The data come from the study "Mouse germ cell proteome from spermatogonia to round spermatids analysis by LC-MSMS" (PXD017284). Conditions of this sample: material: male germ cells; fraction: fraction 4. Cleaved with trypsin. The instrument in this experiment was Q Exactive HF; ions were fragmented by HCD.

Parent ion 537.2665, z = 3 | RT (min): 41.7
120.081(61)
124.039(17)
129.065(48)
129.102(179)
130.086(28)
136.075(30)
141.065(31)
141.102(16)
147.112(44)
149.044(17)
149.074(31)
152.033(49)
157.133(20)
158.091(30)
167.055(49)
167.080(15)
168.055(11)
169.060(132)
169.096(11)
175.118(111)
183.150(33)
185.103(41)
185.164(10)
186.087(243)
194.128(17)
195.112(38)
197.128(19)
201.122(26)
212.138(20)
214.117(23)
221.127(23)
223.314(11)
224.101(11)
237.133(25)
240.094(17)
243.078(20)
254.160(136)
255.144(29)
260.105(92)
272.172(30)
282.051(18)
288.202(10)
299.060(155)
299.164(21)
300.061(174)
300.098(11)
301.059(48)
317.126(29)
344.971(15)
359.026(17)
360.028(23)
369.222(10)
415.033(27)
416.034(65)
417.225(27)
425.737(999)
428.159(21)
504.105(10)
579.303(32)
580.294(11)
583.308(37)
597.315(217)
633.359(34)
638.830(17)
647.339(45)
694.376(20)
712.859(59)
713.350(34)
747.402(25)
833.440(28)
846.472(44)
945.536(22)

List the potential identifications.
GQMQISDPRPPMPR
Chance of being right: 0.99
Also possible: none

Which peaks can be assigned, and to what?
158.09 a2, 169.06 b2-NH3, 175.12 y1, 186.09 b2, 195.11 PP internal, 201.12 IS internal, 254.16 y2-H2O, 255.14 y2-NH3, 260.11 QM internal, 272.17 y2, 299.16 y5++, 300.10 b3-NH3, 317.13 b3, 417.23 y7-NH3++, 425.74 y7++, 428.16 b4-NH3, 579.30 PRPPM internal, 580.29 y5-NH3, 583.31 y10++, 597.32 y5, 638.83 y11-NH3++, 647.34 y11++, 712.86 y12++, 833.44 y7-NH3

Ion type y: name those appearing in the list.
y1, y2, y5, y7, y10, y11 and y12.